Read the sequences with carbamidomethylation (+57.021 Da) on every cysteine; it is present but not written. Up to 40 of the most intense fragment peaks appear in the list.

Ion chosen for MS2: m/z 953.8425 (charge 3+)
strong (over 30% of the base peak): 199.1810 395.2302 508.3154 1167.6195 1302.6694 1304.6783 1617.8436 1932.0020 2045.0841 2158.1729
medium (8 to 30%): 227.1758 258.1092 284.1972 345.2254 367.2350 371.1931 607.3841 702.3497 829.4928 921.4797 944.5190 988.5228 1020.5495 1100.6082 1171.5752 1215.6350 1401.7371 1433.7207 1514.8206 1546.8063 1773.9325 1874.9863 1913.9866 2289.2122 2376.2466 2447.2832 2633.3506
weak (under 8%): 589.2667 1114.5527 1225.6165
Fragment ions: 1932.0020 [y18], 1304.6783 [y11], 2045.0841 [y19], 395.2302 [b4-H2O], 199.1810 [a2], 1617.8436 [y14], 1167.6195 [y10], 2158.1729 [y20], 1433.7207 [y12], 921.4797 [y8], 2633.3506 [y25], 1773.9325 [y16], 1020.5495 [y9], 1546.8063 [y13], 2376.2466 [y22], 2289.2122 [y21], 1215.6350 [y23-NH3^2+], 227.1758 [b2], 1874.9863 [y17], 2447.2832 [y23], 258.1092 [internal-GEA], 284.1972 [b3], 1913.9866 [y18-H2O], 702.3497 [b7], 371.1931 [internal-IGEA]
Interpretation: LIGEASMLIGTGVALEHFVSSTVSWVR
Est. probability: 99%
Mods: none
Error: +2.0 ppm
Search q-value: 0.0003
Protein: YbjN domain-containing protein (SRIMR7_20745, A0ABY3Z388)
Location: 120-146
Species: Streptomyces rimosus
Stretches of unproven order: G12-V13, S20-R27

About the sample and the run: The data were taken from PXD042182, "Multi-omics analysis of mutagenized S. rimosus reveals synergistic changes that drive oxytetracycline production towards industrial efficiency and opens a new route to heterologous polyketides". The specimen is from Streptomyces rimosus subsp. rimosus. Recorded for this sample: material: cells. The proteins had been digested by trypsin. Acquisition was done on Q Exactive HF. These are deconvoluted peaks, so an ion of higher charge, the precursor included, can appear at its 1+ m/z.